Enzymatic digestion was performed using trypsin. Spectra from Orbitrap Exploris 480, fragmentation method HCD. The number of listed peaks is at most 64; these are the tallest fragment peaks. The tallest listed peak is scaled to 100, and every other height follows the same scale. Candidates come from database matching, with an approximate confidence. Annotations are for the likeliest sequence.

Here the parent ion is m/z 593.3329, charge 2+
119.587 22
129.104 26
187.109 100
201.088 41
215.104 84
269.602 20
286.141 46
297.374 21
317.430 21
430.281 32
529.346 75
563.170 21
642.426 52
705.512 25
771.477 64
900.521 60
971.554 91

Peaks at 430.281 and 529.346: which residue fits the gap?
Observed 99.065, residue mass 99.068, matched to valine (V).

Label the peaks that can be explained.
187.11  a2
201.09  int(AE)
215.10  b2
286.14  b3
430.28  y4
529.35  y5
642.43  y6
771.48  y7
900.52  y8
971.55  y9

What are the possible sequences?
DVAEEIVAALR, very high, 99%

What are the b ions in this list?
b2 and b3.

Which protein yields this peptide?
D-3-phosphoglycerate dehydrogenase (SAMN02745219_03140, A0A1M6LFM6, Desulfofundulus thermosubterraneus), residues 294 to 304.